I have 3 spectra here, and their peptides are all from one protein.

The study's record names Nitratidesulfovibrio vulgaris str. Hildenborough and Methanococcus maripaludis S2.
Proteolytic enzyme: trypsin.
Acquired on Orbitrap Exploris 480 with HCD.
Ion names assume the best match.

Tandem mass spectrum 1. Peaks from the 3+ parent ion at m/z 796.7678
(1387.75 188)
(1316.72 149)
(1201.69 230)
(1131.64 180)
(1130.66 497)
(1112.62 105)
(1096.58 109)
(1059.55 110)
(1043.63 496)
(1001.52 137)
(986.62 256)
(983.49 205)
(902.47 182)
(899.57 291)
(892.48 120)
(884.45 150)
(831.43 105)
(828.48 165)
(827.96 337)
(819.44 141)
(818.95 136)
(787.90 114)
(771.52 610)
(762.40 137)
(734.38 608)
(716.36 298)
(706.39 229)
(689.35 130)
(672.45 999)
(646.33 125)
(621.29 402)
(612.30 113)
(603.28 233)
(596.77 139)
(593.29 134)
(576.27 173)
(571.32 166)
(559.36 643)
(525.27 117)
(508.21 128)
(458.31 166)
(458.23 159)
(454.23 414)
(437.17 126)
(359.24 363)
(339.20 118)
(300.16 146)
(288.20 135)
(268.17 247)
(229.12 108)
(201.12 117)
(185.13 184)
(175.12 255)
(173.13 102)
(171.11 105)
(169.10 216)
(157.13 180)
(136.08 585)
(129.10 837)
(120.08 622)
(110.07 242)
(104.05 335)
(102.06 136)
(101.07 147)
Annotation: immonium Q at 101.07, immonium Y at 136.08, int AL-CO at 157.13, int PA at 169.10, int AV at 171.11, int TV-CO at 173.13, y1 at 175.12, int AL at 185.13, int TV at 201.12, int PAV at 268.17, y2 at 288.20, int DAL at 300.16, int PAVA at 339.20, y3 at 359.24, b4 at 437.17, int PAVAD at 454.23, y4 at 458.31, b5 at 508.21, int PAVADA at 525.27, y5 at 559.36, a6 at 593.29, b6-H2O at 603.28, b6 at 621.29, y6 at 672.45, b7-H2O at 716.36, b7 at 734.38, y7 at 771.52, y17-H2O++ at 818.95, y17-NH3++ at 819.44, y17++ at 827.96, b8 at 831.43, b9-H2O at 884.45, y8 at 899.57, b9 at 902.47, y9 at 986.62, b10 at 1001.52, y10 at 1043.63, y11 at 1130.66, y12 at 1201.69, y13 at 1316.72, y14 at 1387.75
Candidate peptides:
1) YGTDALIPAVADASGSQVITVALR: 0.99

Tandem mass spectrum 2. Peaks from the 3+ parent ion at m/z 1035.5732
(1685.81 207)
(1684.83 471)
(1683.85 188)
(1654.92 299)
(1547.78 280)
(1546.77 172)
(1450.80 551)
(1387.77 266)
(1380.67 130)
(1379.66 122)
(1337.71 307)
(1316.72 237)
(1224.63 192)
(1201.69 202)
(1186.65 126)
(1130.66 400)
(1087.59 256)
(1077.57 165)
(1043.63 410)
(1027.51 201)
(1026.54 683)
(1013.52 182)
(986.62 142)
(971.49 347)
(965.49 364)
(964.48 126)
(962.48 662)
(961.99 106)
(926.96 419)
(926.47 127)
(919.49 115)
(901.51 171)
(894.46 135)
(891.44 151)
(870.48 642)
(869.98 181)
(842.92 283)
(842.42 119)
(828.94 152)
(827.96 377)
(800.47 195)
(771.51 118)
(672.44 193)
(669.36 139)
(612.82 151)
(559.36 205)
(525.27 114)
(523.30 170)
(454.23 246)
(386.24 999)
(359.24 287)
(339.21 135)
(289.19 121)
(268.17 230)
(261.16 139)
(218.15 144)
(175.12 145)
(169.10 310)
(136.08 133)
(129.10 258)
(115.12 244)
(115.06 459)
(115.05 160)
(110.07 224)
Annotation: immonium Y at 136.08, y1 at 175.12, b2 at 261.16, int PAV at 268.17, int PAVA at 339.21, y3 at 359.24, int PAVAD at 454.23, int PAVADA at 525.27, y5 at 559.36, b12++ at 612.82, b13++ at 669.36, y6 at 672.44, y7 at 771.51, y17++ at 827.96, y9 at 986.62, y10 at 1043.63, y11 at 1130.66, y12 at 1201.69, b12 at 1224.63, y13 at 1316.72, b13 at 1337.71, y14 at 1387.77, b14 at 1450.80, y17 at 1654.92
Candidate peptides:
1) LFIGTGKYGTDALIPAVADASGSQVITVALR: 0.99
Probably mixed in: GENVMHLLAPSTEPVTGLAVWTGAGVNIAKA [z=3] - y2 at 218.15, y3 at 289.19, y9 at 800.47, b8 at 894.46, y10 at 901.51, b9 at 965.49, y11 at 1087.59, b13 at 1379.66

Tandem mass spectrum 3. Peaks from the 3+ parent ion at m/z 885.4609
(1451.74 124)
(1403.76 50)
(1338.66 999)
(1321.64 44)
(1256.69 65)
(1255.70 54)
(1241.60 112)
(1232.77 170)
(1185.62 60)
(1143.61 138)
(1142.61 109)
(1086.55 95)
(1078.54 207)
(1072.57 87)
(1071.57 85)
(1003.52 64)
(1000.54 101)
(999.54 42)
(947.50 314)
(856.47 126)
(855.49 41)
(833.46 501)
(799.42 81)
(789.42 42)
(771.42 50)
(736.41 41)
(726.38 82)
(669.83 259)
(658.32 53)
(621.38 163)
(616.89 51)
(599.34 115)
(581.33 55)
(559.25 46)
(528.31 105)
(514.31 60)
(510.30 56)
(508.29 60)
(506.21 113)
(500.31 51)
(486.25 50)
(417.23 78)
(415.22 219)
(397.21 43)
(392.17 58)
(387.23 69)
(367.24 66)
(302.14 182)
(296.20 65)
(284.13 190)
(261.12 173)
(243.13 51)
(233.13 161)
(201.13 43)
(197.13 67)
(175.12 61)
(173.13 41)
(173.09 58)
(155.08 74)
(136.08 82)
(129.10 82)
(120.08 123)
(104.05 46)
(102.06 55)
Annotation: immonium E at 102.06, immonium M at 104.05, immonium F at 120.08, immonium Y at 136.08, b2-H2O at 155.08, b2 at 173.09, int TV-CO at 173.13, y1 at 175.12, int TV at 201.13, int PY-CO at 233.13, int EI at 243.13, int PY at 261.12, b3-H2O at 284.13, b3 at 302.14, a4 at 387.23, int PYM at 392.17, b4-H2O at 397.21, b4 at 415.22, y7++ at 417.23, a5 at 500.31, int PYMN at 506.21, y4 at 508.29, b5-H2O at 510.30, b5 at 528.31, b6-H2O at 581.33, b6 at 599.34, y5 at 621.38, y11++ at 669.83, y12++ at 726.38, y6 at 736.41, b8 at 799.42, y7 at 833.46, y8 at 947.50, b10 at 1003.52, y9 at 1078.54, b11-H2O at 1086.55, b12-H2O at 1185.62, y10 at 1241.60, y11-NH3 at 1321.64, y11 at 1338.66, y12 at 1451.74
Candidate peptides:
1) ATEILAAEGFTVLPYMNPDLYVAR: 0.99

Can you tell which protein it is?
Thiazole synthase (thiG, Q72AA3, Nitratidesulfovibrio vulgaris).

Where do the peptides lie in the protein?
LFIGTGKYGTDALIPAVADASGSQVITVALR (22-52), YGTDALIPAVADASGSQVITVALR (29-52), ATEILAAEGFTVLPYMNPDLYVAR (123-146).

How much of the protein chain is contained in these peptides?
21% of the sequence (55 out of 265 residues).